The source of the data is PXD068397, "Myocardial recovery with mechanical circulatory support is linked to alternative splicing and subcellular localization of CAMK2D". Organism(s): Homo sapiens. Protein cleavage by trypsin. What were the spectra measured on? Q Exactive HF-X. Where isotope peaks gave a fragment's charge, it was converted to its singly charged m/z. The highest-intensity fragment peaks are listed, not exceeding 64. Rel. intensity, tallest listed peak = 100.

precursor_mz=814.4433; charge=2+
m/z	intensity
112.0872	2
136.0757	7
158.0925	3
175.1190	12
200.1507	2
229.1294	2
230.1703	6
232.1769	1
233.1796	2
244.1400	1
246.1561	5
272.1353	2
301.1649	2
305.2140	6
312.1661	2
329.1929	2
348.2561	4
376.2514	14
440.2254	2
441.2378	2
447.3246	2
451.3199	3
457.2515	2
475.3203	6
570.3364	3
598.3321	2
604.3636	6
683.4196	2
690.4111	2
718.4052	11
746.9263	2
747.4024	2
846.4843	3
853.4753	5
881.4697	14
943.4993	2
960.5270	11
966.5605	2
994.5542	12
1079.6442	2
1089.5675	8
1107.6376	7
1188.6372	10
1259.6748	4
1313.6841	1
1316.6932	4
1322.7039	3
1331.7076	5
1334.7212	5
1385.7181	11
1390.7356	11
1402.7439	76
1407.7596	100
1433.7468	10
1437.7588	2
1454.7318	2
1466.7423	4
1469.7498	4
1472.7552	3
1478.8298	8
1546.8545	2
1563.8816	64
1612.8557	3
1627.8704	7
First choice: [TMTpro]-AVENYLIQM[Oxidation]AR - high
PTMs: a TMTpro tag on the N-terminus and oxidation on M9
Error: -0.2 ppm
Matched intensity: 33%
Protein match: Programmed cell death protein 5 (PDCD5, O14737)
Position in protein: 69-79
Protein's organism: Homo sapiens
Measured neutral mass: 1626.872 Da
Identified fragments:
  175.1190 y1
  246.1561 y2
  376.2514 b1
  475.3203 b2
  604.3636 b3
  718.4052 b4
  881.4697 b5
  994.5542 b6
  1107.6376 b7
  158.0925 y1-NH3
  229.1294 y2-NH3
  329.1929 y3-CH4SO
  457.2515 y4-CH4SO
  570.3364 y5-CH4SO
  683.4196 y6-CH4SO
  846.4843 y7-CH4SO
  960.5270 y8-CH4SO
  1089.5675 y9-CH4SO
  1188.6372 y10-CH4SO
  348.2561 a1
  447.3246 a2
  690.4111 a4
  853.4753 a5
  966.5605 a6
  1079.6442 a7
  1627.8704 precursor
  112.0872 Imm-R-NH3
  136.0757 Imm-Y
  305.2140 cleaved tag